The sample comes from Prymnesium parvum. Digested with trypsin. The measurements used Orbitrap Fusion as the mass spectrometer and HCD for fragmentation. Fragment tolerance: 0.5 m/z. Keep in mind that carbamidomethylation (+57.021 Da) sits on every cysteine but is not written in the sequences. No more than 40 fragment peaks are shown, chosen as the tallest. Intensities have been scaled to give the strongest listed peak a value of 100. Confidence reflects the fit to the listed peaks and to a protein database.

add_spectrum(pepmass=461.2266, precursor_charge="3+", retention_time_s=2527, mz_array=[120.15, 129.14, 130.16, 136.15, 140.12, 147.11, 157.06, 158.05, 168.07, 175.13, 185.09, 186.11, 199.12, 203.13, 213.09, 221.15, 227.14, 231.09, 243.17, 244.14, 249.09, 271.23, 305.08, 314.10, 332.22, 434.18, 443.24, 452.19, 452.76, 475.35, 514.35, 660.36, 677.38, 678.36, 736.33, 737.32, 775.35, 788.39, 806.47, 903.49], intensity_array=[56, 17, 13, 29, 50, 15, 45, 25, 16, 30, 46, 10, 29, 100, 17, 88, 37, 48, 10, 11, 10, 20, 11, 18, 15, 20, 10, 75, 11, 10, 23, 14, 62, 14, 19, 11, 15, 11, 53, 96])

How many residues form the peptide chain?
The peptide has 11 residues.

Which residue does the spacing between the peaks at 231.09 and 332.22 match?
The gap comes to 101.13. The residue that fits is threonine (T), residue mass 101.05.

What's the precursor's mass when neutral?
M = (m/z − 1.00728) × 3 = 1380.658 Da.

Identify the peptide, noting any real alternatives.
TETFPEYNRPK - very high

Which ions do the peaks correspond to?
* 147.11 = y1
* 244.14 = y2
* 514.35 = y4
* 677.38 = y5
* 806.47 = y6
* 903.49 = y7
* 452.19 = y7++
* 231.09 = b2
* 332.22 = b3
* 129.14 = y1-H2O
* 660.36 = y5-NH3
* 788.39 = y6-H2O
* 443.24 = y7-H2O++
* 213.09 = b2-H2O
* 314.10 = b3-H2O
* 203.13 = a2
* 120.15 = Imm-F
* 136.15 = Imm-Y
* 678.36 = y5 M+1

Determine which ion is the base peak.
m/z 203.13 represents a2, namely the first 2 residues (TE), charge 1+, minus CO.